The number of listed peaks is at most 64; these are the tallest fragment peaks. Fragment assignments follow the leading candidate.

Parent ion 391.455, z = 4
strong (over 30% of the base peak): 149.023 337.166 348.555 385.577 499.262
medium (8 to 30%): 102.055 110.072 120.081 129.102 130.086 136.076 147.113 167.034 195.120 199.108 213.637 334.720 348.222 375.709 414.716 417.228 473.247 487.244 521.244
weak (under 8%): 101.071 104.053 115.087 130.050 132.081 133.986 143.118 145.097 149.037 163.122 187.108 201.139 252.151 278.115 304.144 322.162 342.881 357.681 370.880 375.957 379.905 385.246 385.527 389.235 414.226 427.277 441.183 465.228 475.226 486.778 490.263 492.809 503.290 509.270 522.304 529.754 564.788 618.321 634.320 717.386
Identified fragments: 147.113 y1, 503.290 y4, 252.151 y4²⁺, 618.321 y5, 717.386 y6, 509.270 y9²⁺, 304.144 b2, 417.228 b3, 473.247 b8²⁺, 129.102 y1-H2O, 130.086 y1-NH3, 414.226 y7-H2O²⁺, 414.716 y7-NH3²⁺, 564.788 y10-H2O²⁺, 389.235 a3, 101.071 Imm-Q, 102.055 Imm-E, 104.053 Imm-M
Assignment: RM[Oxidation]IETAQVDERAK
Certainty: probable, 90%
Modified residues: oxidation on M2; Share of listed intensity explained: 20%; Backbone bonds with an ion: 7 of 12; Protein: Ras-related protein Rab-21 (Rab21, P35282); Protein positions: 177-189; Protein's organism: Mus musculus; Observed mass: 1561.791 Da

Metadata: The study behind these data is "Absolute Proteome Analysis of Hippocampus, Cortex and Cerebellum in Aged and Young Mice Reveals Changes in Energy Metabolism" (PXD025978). Source species: Mus musculus. Experimental condition: strain: C57BL/10J; extract: SDS lysate, MED FASP LysC and trypsin digest. Proteins were subjected to digestion with trypsin. These are HCD spectra acquired on Q Exactive HF.